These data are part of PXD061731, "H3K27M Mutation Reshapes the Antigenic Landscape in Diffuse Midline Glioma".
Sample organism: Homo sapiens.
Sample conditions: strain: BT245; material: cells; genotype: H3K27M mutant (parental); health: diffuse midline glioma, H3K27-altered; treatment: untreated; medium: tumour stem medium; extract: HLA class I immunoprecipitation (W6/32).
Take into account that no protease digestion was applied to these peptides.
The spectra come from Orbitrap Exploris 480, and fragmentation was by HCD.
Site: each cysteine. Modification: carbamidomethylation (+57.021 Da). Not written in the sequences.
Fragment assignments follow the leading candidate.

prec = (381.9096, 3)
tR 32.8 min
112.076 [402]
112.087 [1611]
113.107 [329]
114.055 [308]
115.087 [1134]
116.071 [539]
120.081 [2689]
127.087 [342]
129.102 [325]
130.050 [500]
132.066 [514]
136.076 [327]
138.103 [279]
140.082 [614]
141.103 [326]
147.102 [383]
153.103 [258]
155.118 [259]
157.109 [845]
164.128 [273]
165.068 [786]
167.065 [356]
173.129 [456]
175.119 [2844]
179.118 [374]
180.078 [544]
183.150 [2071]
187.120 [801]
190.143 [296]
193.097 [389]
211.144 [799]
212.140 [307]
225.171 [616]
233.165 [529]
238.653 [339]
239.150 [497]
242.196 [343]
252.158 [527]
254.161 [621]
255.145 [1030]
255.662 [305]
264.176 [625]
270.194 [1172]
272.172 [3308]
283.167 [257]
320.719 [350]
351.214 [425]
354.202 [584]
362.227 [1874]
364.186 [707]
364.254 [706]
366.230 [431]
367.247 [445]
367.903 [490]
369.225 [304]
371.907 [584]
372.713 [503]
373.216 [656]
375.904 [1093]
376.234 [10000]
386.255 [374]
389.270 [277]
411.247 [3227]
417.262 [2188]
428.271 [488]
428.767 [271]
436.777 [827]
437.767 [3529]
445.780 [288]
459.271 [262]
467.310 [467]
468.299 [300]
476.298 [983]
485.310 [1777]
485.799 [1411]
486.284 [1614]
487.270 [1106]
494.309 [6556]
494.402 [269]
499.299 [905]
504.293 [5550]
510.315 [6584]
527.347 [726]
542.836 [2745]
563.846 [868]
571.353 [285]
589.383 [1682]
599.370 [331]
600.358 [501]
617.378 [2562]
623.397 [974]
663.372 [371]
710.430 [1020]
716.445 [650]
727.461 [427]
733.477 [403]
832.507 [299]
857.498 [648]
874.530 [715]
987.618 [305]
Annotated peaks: 376.23 -> p-NH3^3; 510.32 -> y4-NH3; 494.31 -> y8^2; 504.29 -> b4; 437.77 -> y7^2; 272.17 -> y2; 411.25 -> y3-NH3; 175.12 -> y1; 120.08 -> F immonium; 617.38 -> b5; 417.26 -> b3; 485.31 -> b8^2; 589.38 -> a5; 486.28 -> b4-H2O; 112.09 -> R-NH3 immonium; 485.80 -> y8-NH3^2; 270.19 -> b2; 487.27 -> b4-NH3; 375.90 -> p-H2O^3; 255.15 -> y2-NH3; 710.43 -> y6-NH3; 476.30 -> b8-H2O^2; 623.40 -> y5-NH3; 157.11 -> y1-H2O; 436.78 -> b7^2; 527.35 -> y4; 874.53 -> y7; 716.45 -> b6; 857.50 -> y7-NH3; 264.18 -> y4^2; 254.16 -> y2-H2O; 600.36 -> b5-NH3; 428.27 -> y3; 727.46 -> y6; 320.72 -> y5^2; 242.20 -> a2; 127.09 -> b2-NH3^2; 599.37 -> b5-H2O; 987.62 -> y8; 255.66 -> y4-NH3^2; 389.27 -> a3; 428.77 -> y7-H2O^2
Best hit: RLFSIVRPR, probability 99%
PTMs: none; Elemental formula: C52H90N18O11; Precursor mass error: +2.9 ppm; Matched intensity: 70%; From protein: 5'-3' exoribonuclease 2 (XRN2, Q9H0D6); Position in protein: 87-95